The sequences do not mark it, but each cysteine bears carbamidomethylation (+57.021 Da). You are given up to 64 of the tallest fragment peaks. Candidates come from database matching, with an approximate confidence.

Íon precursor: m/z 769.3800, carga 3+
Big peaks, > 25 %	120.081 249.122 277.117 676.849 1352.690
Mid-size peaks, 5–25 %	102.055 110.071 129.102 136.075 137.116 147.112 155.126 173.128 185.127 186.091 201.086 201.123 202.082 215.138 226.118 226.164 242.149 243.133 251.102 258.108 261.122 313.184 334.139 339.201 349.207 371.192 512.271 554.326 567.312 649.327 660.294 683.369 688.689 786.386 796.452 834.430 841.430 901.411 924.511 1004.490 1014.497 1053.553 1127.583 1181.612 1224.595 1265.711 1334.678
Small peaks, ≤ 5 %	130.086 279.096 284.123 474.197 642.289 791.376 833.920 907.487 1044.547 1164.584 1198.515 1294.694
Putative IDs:
1) FEGTGFSNIPQLIDHHYTTK with an M+1 precursor: fairly confident
Modifications: none
Molecular formula: C105H153N27O32
Calculated monoisotopic mass: 2304.1175 Da
Bond coverage: 11 of 19
Taxon: Homo sapiens
Ion assignments:
ion	m/z
E immonium	102.055
H immonium	110.071
F immonium	120.081
y1-18	129.102
y1-17	130.086
Y immonium	136.075
y1	147.112
int SN	202.082
int PQ	226.118
int QL	242.149
a2	249.122
b2	277.117
b3	334.139
int IPQ	339.201
y3	349.207
b5-18	474.197
y4	512.271
int PQLID	567.312
y5	649.327
y11(2+)	676.849
y6	786.386
y7	901.411
y8	1014.497
y9	1127.583
y11-18	1334.678
y11	1352.690

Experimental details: Sample from Homo sapiens. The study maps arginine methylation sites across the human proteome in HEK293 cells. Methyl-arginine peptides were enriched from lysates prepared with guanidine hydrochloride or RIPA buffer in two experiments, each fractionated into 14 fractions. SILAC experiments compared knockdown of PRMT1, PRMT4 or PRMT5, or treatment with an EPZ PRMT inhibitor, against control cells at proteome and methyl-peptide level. Conditions of this sample: strain: HEK293; material: cells; extract: total proteome; method: SILAC labelling; fraction: 05. Digest: trypsin. The peptide ions were fragmented by HCD.